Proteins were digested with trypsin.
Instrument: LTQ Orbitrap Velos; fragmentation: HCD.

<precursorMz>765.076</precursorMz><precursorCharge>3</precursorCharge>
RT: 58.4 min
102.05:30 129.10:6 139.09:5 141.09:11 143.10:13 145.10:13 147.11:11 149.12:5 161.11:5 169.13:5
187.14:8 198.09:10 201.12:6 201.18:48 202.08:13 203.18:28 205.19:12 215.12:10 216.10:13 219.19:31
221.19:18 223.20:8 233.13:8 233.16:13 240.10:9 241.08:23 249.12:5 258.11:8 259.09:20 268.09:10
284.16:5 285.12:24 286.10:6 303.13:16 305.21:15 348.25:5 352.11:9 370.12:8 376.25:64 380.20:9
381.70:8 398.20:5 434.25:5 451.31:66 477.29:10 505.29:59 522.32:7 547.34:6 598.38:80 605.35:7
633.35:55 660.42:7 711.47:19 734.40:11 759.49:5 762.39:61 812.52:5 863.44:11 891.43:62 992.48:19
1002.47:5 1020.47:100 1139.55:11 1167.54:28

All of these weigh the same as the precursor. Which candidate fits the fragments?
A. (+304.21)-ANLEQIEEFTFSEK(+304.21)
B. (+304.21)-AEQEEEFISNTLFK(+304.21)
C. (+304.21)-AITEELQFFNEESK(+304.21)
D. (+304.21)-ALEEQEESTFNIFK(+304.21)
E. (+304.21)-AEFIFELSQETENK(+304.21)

(B)

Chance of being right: 0.99
Fragment ions:
1020.47 b6
598.38 y2
451.31 y1
376.25 b1
891.43 b5
762.39 b4
505.29 b2
633.35 b3
102.05 Imm-E
1167.54 b7
285.12 internal-SNT-H2O
241.08 internal-EE-H2O
259.09 internal-EE
711.47 y3
992.48 a6
303.13 internal-SNT
305.21 intact tag
216.10 internal-NT
202.08 internal-SN
734.40 a4
863.44 a5
1139.55 a7
198.09 internal-NT-H2O
477.29 a2
240.10 internal-EQ-H2O
258.11 internal-EQ
605.35 a3
201.12 internal-IS
1002.47 b6-H2O
348.25 a1
812.52 y4